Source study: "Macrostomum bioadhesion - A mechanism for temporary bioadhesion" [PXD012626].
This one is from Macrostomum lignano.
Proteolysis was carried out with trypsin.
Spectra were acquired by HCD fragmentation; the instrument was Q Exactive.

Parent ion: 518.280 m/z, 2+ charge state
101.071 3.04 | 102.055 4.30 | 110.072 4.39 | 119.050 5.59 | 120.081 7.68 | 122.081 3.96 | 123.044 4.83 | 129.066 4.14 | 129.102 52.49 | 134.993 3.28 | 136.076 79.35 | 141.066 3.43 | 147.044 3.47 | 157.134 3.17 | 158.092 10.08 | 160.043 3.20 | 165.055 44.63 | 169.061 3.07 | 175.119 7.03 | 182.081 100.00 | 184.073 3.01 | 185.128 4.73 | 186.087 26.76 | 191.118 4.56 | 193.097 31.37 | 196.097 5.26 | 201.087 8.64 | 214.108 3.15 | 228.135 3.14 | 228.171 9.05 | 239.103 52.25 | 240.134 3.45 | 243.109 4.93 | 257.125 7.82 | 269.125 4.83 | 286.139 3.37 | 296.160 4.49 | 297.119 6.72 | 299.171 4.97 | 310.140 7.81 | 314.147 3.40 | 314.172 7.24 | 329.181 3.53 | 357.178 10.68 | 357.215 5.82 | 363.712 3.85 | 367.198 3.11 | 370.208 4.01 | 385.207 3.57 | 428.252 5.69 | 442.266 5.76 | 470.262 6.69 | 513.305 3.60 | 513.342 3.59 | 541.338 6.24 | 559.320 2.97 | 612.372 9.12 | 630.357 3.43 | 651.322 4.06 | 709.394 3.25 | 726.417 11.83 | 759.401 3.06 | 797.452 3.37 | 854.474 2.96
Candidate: VKEALANAGY [99%]
PTMs: none
Theoretical neutral mass: 1034.5397 Da
Share of listed intensity explained: 62%
Observed mass: 1034.545 Da
Peaks accounted for:
* 101.071 = int(AG-28)
* 102.055 = immonium E
* 129.066 = int(AG)
* 136.076 = immonium Y
* 157.134 = int(AL-28)
* 158.092 = int(AN-28)
* 182.081 = y1
* 185.128 = int(AL)
* 186.087 = int(AN)
* 201.087 = int(EA)
* 228.171 = b2
* 239.103 = y2
* 243.109 = int(NAG)
* 257.125 = int(ANA)
* 296.160 = int(EAL-18)
* 299.171 = int(LAN)
* 310.140 = y3
* 314.147 = int(ANAG)
* 314.172 = int(EAL)
* 329.181 = int(KEA)
* 357.215 = b3
* 363.712 = b7(2+)
* 370.208 = int(ALAN)
* 385.207 = int(EALA)
* 428.252 = b4
* 442.266 = int(KEAL)
* 513.342 = a5
* 541.338 = b5
* 612.372 = b6
* 709.394 = b7-17
* 726.417 = b7
* 797.452 = b8
* 854.474 = b9
Another precursor seems to contribute: RPEPGNAAEAAELAR/3 at m/z 517.94, with y1 175.119, y5 559.320, y6 630.357, b6 651.322, y7 759.401